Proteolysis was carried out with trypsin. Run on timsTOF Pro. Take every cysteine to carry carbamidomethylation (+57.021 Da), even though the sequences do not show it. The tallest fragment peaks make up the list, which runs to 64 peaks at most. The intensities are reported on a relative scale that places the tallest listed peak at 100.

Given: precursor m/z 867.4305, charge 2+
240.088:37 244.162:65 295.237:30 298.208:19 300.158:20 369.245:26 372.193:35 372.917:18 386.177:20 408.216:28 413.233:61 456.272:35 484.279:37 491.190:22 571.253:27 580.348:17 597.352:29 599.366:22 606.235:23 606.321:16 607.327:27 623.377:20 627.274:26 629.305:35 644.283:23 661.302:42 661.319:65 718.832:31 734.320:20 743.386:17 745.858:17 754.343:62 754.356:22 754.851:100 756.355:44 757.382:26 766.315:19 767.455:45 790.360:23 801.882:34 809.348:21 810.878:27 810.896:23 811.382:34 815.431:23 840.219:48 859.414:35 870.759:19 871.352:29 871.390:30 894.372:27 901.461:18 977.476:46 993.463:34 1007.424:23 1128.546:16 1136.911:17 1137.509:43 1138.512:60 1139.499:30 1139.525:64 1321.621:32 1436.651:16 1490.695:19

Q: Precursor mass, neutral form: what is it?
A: By the relation M = (m/z − 1.00728) × 2, M is 1732.846 Da.

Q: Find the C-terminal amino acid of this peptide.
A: Lysine (K)

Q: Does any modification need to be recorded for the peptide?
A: No, none.

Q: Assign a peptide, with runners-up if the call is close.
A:
  ILADALCYAHTFNPK: confident

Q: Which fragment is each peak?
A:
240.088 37 n/a
244.162 65 y2
295.237 30 n/a
298.208 19 b3
300.158 20 n/a
369.245 26 n/a
372.193 35 n/a
372.917 18 n/a
386.177 20 int HTF
408.216 28 n/a
413.233 61 b4
456.272 35 n/a
484.279 37 b5
491.190 22 n/a
571.253 27 n/a
580.348 17 n/a
597.352 29 b6
599.366 22 n/a
606.235 23 n/a
606.321 16 y5
607.327 27 n/a
623.377 20 n/a
627.274 26 n/a
629.305 35 n/a
644.283 23 n/a
661.302 42 n/a
661.319 65 y11++
718.832 31 y12++
734.320 20 n/a
743.386 17 y6
745.858 17 b13++
754.343 62 n/a
754.356 22 y13++
754.851 100 n/a
756.355 44 n/a
757.382 26 b7
766.315 19 n/a
767.455 45 n/a
790.360 23 n/a
801.882 34 y14-H2O++
809.348 21 n/a
810.878 27 n/a
810.896 23 y14++
811.382 34 n/a
815.431 23 n/a
840.219 48 n/a
859.414 35 n/a
870.759 19 n/a
871.352 29 n/a
871.390 30 n/a
894.372 27 n/a
901.461 18 n/a
977.476 46 y8
993.463 34 n/a
1007.424 23 n/a
1128.546 16 b10
1136.911 17 n/a
1137.509 43 y9
1138.512 60 y9 iso1
1139.499 30 n/a
1139.525 64 y9 iso2
1321.621 32 y11
1436.651 16 y12
1490.695 19 b13

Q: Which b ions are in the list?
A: b3, b4, b5, b6, b7, b10 and b13.

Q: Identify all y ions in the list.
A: y2, y5, y6, y8, y9, y11, y12, y13 and y14.

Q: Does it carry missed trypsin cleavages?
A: There are none.

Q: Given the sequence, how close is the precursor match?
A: Calc. m/z 867.4376, error -8.2 ppm.